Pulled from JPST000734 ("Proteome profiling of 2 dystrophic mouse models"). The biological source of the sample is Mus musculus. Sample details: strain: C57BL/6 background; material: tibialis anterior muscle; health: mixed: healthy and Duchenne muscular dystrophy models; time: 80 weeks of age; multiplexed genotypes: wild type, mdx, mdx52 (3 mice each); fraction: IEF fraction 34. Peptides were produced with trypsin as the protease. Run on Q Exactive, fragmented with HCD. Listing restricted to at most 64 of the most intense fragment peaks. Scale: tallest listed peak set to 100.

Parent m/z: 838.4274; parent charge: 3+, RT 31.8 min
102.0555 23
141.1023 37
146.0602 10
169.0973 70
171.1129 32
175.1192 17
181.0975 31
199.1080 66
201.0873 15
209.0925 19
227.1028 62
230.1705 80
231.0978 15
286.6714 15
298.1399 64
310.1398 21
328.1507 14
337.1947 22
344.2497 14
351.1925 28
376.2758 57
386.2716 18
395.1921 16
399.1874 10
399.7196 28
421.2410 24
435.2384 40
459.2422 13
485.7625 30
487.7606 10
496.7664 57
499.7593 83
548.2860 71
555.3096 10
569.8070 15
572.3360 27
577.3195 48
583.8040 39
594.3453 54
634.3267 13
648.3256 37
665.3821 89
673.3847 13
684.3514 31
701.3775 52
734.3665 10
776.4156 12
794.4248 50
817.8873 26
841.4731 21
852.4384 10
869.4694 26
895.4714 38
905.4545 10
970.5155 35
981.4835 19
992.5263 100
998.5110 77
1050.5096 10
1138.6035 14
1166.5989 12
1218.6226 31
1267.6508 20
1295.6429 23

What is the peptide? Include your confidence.
(+229.16)-RGEEPAEPAEPEPTEAW(+31.99)K(+229.16) 90%

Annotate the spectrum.
immonium E = 102.0555 | int. PA-CO = 141.1023 | int. PA = 169.0973 | int. PT-CO = 171.1129 | int. PT-H2O = 181.0975 | int. PT = 199.1080 | int. AE = 201.0873 | int. EP-H2O = 209.0925 | int. EP = 227.1028 | cleaved tag = 230.1705 | int. TE = 231.0978 | b3^2 = 286.6714 | int. EPA = 298.1399 | int. EPT-H2O = 310.1398 | int. EPT = 328.1507 | b4^2 = 351.1925 | y1 = 376.2758 | b1 = 386.2716 | int. PAEP = 395.1921 | int. PTEA = 399.1874 | b5^2 = 399.7196 | b6^2 = 435.2384 | y6-H2O^2 = 487.7606 | y6^2 = 496.7664 | b7^2 = 499.7593 | b8^2 = 548.2860 | b3-NH3 = 555.3096 | b3 = 572.3360 | y2-NH3 = 577.3195 | b9^2 = 583.8040 | y2 = 594.3453 | b10^2 = 648.3256 | y3 = 665.3821 | a4 = 673.3847 | b4-NH3 = 684.3514 | b4 = 701.3775 | y4-H2O = 776.4156 | y4 = 794.4248 | a6 = 841.4731 | b6-NH3 = 852.4384 | b6 = 869.4694 | y5 = 895.4714 | a7 = 970.5155 | b7-NH3 = 981.4835 | y6 = 992.5263 | b7 = 998.5110 | a9 = 1138.6035 | b9 = 1166.5989 | y8 = 1218.6226 | a10 = 1267.6508 | b10 = 1295.6429

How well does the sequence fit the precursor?
Computed m/z 838.4235, giving +4.6 ppm error.

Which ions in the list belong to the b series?
b1, b3, b4, b5, b6, b7, b8, b9 and b10.

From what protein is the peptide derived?
Protein 4.1 (Epb41, P48193), residues 592 to 609.

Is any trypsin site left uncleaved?
1 (after R1).